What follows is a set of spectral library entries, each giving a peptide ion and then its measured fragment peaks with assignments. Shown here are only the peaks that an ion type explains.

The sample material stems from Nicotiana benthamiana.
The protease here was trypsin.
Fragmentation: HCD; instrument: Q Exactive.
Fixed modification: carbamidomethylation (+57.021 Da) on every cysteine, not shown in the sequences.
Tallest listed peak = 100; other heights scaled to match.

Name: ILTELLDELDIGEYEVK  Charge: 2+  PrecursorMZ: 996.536
199.179 : 42 <a2>;
215.139 : 35 <internal-LT>;
227.175 : 49 <b2>;
231.097 : 33 <internal-TE>;
246.181 : 23 <y2>;
344.181 : 46 <internal-LTE>;
439.257 : 33 <b4-H2O>;
457.266 : 64 <b4>;
552.340 : 26 <b5-H2O>;
570.353 : 29 <b5>;
724.347 : 89 <y6>;
837.434 : 50 <y7>;
927.503 : 23 <b8>;
952.463 : 55 <y8>;
1065.545 : 54 <y9>;
1194.582 : 38 <y10>;
1309.615 : 89 <y11>;
1422.701 : 100 <y12>;
1535.792 : 38 <y13>;
1765.876 : 24 <y15>
Chance of being right: 90%

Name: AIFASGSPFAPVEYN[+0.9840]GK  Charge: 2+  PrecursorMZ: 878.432
157.133 : 25 <a2>;
185.128 : 30 <b2>;
204.134 : 25 <y2>;
219.113 : 15 <internal-FA>;
319.160 : 25 <y3>;
326.171 : 11 <internal-PVE>;
332.196 : 41 <b3>;
403.233 : 14 <b4>;
482.223 : 23 <y4>;
604.263 : 14 <internal-PVEYN[+0.9840]>;
611.268 : 14 <y5>;
807.386 : 87 <y7>;
1122.541 : 100 <y10>;
1209.581 : 19 <y11>;
1266.600 : 25 <y12>;
1353.630 : 29 <y13>;
1424.666 : 15 <y14>
Chance of being right: 99%